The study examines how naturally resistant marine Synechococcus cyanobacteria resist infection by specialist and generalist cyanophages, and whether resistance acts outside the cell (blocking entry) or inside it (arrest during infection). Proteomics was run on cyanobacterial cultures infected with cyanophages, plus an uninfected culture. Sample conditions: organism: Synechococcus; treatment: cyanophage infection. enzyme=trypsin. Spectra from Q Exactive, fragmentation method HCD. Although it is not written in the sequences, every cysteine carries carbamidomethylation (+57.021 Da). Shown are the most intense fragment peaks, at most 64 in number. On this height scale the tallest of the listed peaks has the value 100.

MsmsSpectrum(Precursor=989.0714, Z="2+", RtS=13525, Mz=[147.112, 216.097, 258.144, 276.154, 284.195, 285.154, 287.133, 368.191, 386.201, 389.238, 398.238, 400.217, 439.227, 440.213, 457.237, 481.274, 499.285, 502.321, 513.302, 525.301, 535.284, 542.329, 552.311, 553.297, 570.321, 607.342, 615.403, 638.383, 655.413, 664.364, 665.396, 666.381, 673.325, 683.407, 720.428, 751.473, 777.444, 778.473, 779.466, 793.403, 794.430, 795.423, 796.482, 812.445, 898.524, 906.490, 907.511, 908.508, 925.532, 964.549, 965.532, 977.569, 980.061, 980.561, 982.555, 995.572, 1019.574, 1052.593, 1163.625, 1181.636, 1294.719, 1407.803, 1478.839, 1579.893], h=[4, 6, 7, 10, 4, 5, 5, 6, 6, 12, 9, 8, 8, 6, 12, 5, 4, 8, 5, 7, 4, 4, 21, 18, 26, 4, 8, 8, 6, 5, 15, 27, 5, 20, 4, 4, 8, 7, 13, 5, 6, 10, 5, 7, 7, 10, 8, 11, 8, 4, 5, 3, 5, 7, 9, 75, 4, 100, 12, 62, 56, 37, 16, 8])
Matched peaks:
147.112 y1 +K
276.154 y2 +E
389.238 y3 +I
502.321 y4 +L
615.403 y5 +L
898.524 y8 +PGE
995.572 y9 +P
1052.593 y10 +G
1181.636 y11 +E
1294.719 y12 +L
1407.803 y13 +L
1478.839 y14 +A
1579.893 y15 +T
284.195 b3 +IGL
398.238 b4 +N
499.285 b5 +T
570.321 b6 +A
683.407 b7 +L
796.482 b8 +L
925.532 b9 +E
982.555 b10 +G
258.144 y2-H2O
977.569 y9-H2O
1163.625 y11-H2O
481.274 b5-H2O
552.311 b6-H2O
553.297 b6-NH3
665.396 b7-H2O
666.381 b7-NH3
778.473 b8-H2O
779.466 b8-NH3
908.508 b9-NH3
964.549 b10-H2O
965.532 b10-NH3
542.329 a6
655.413 a7
980.061 prec-H2O²⁺
216.097 internal NT
285.154 internal GLN
287.133 internal NTA
386.201 internal GLNT
400.217 internal LNTA
607.342 internal PPGELL
980.561 prec-H2O²⁺+i
Shortlist:
- IGLNTALLEGPPGELLIEK	90%
Formula: C90H153N21O28
Monoisotopic mass: 1976.1194 Da
Mass error: +4.5 ppm
Cleavages seen: 14 of 18
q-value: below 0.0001
Stretches of unproven order: I1-L3, P12-E14